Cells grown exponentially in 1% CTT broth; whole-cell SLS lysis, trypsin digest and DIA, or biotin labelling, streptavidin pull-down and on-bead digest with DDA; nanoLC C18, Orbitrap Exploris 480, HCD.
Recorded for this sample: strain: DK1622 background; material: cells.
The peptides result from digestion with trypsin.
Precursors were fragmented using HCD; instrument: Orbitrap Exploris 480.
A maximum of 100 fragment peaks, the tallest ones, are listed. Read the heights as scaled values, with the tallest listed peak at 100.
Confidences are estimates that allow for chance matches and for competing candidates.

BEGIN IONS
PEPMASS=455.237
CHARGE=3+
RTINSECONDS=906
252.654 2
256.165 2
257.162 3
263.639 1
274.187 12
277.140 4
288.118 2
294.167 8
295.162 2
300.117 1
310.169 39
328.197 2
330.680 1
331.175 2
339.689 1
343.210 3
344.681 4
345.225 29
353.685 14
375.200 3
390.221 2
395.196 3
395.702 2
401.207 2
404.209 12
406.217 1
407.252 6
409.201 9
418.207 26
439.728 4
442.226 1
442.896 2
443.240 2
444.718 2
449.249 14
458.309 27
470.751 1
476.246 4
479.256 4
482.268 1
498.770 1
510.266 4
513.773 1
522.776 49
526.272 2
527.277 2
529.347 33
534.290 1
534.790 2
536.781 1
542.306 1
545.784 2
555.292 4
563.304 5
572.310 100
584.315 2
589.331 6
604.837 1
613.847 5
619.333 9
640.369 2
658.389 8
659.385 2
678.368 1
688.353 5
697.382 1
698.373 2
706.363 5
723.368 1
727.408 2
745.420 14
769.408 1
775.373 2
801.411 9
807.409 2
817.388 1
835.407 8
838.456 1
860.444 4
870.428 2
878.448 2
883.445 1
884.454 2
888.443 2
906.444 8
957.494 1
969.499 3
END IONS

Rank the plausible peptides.
GYVSRPDLTAER
ID confidence: 99%

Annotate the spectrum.
375.200 = y3; 476.246 = y4; 589.331 = y5; 801.411 = y7; 401.207 = y7^2; 957.494 = y8; 479.256 = y8^2; 522.776 = y9^2; 572.310 = y10^2; 563.304 = b5; 330.680 = b6^2; 775.373 = b7; 888.443 = b8; 470.751 = y8-NH3^2; 513.773 = y9-H2O^2; 343.210 = VSR internal
Likely co-fragmented peptide: HRLPDSEALAVR (3+), giving 274.187 = y2; 294.167 = b2; 345.225 = y3; 407.252 = b3; 458.309 = y4; 529.347 = y5; 619.333 = b5; 658.389 = y6; 706.363 = b6; 745.420 = y7; 835.407 = b7; 860.444 = y8; 906.444 = b8